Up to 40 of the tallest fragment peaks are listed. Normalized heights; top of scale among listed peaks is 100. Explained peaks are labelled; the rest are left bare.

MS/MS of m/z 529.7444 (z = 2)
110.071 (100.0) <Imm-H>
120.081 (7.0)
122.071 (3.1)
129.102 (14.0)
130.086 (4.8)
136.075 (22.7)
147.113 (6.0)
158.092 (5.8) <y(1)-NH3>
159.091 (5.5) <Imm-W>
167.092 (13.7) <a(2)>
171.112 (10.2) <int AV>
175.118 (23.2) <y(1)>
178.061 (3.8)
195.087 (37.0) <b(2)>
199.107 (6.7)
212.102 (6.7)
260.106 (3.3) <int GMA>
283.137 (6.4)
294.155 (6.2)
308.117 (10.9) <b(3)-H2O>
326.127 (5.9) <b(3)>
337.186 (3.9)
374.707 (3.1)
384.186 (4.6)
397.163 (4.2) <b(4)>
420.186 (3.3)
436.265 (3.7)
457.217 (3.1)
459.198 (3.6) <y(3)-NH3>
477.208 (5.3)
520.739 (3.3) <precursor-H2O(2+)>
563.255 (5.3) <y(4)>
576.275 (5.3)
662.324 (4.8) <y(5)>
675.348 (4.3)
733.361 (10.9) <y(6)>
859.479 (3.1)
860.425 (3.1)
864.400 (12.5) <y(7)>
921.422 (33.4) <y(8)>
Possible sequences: {"HGMAVSWDR": "confident, 99%"}
Modifications: none; Chemical formula: C45H67N15O13S; Error: -2.0 ppm; Matched intensity: 69%; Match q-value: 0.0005; Source protein: Mucin-5B (MUC5B, Q9HC84); Taxon: Homo sapiens; Peptide ends: one end was not made by the enzyme; Order not fixed by the main ion series: S6-D8

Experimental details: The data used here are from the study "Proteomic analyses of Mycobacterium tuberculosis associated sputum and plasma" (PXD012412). Organisms in this study: Mycobacterium tuberculosis and Homo sapiens. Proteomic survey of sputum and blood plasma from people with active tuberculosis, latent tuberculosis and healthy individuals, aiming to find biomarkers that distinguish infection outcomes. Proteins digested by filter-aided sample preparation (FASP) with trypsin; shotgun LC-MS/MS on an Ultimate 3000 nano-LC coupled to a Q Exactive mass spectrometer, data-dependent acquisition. Conditions of this sample: extract: FASP tryptic digest. The digesting enzyme was trypsin. Instrument used: Q Exactive. Fragmentation used: HCD.